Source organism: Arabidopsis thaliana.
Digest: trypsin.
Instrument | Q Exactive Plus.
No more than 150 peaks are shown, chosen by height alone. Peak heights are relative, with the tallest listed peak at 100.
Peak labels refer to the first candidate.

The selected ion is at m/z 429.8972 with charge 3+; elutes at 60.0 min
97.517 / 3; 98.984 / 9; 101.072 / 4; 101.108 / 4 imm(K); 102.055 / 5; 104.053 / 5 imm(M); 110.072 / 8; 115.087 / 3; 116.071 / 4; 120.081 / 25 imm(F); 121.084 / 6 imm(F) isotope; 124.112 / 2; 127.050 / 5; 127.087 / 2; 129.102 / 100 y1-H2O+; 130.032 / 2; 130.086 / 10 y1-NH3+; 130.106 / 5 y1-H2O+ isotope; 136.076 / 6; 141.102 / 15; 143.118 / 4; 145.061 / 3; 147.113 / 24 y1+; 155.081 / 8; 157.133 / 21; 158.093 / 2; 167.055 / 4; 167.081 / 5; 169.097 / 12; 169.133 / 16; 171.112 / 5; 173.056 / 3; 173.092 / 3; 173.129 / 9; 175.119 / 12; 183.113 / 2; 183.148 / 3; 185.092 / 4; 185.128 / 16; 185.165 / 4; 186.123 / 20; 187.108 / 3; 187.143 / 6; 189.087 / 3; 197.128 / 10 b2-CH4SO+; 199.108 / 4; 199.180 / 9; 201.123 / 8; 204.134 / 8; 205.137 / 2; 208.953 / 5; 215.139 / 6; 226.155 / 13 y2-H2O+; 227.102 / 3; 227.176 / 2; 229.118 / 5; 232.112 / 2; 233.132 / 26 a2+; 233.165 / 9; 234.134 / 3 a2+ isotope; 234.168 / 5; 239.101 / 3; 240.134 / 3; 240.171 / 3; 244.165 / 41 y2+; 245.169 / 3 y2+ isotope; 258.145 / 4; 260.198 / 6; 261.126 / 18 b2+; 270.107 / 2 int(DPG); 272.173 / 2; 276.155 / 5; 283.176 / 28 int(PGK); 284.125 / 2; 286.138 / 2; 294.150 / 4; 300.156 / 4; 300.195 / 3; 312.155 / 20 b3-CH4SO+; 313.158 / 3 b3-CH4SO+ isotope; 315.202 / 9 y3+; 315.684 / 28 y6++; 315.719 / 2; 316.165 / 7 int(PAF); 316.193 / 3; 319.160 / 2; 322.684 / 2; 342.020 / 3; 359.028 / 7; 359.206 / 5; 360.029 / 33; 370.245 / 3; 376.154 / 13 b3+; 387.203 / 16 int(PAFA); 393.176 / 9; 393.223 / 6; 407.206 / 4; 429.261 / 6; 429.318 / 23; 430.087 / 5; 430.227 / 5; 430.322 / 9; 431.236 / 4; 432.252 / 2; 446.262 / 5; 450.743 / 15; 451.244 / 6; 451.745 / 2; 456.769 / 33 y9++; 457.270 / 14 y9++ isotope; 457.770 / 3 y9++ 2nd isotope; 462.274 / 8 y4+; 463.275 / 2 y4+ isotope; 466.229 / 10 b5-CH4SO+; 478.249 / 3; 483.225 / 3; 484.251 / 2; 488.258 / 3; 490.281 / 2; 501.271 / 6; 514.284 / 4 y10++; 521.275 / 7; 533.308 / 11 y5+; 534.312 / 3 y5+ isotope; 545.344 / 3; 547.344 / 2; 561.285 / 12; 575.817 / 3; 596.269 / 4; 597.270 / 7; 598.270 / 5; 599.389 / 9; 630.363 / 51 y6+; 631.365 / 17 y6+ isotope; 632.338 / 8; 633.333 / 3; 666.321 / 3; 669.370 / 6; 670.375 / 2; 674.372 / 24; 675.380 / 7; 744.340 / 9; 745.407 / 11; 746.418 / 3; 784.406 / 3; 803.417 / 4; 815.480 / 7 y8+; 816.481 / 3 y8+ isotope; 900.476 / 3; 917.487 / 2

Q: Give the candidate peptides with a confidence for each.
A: M(ox)LDPGKPAFAPK (high)

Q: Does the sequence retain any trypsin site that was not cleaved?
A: No.

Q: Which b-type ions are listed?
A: b2 and b3.